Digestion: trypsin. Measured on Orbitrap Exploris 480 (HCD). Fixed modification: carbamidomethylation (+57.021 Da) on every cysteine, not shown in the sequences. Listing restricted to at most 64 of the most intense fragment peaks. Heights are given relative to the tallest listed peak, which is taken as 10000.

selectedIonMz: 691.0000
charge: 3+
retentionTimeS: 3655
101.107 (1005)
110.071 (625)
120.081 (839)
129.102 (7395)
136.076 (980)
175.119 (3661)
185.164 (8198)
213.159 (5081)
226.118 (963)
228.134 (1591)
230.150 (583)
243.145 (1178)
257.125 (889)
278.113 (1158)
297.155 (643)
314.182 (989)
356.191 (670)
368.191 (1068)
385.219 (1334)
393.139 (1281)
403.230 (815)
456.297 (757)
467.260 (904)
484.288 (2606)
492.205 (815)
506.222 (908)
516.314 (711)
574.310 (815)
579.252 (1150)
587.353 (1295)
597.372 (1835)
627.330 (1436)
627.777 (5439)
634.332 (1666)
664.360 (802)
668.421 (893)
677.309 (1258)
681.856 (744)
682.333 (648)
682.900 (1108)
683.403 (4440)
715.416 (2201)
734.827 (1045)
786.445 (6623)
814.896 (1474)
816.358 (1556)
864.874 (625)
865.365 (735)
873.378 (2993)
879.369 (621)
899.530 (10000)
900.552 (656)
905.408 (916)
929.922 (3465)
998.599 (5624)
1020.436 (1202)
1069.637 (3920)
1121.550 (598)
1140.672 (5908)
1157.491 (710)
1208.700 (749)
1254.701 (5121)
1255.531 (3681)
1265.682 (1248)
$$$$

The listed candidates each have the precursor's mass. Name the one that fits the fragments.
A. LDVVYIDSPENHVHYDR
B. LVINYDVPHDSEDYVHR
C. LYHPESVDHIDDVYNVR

Best fit: B

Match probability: 0.99
Interpreted peaks: 110.071 is imm H, 136.076 is imm Y, 175.119 is y_1, 185.164 is a_2, 213.159 is b_2, 393.139 is int. NYD, 492.205 is int. NYDV, 506.222 is int. INYD, 574.310 is y_4, 579.252 is y_9^2, 627.777 is y_10^2, 677.309 is y_11^2, 734.827 is y_12^2, 816.358 is y_13^2, 864.874 is y_14-NH3^2, 873.378 is y_14^2, 905.408 is y_7, 929.922 is y_15^2, 1020.436 is y_8, 1157.491 is y_9
Probably co-isolated: KNAAVLAQALIDR (2+, m/z 691.91): 243.145 is b_2, 314.182 is b_3, 385.219 is b_4, 403.230 is y_3, 484.288 is b_5, 516.314 is y_4, 587.353 is y_5, 597.372 is b_6, 786.445 is y_7, 899.530 is y_8, 998.599 is y_9, 1069.637 is y_10, 1140.672 is y_11, 1208.700 is b_12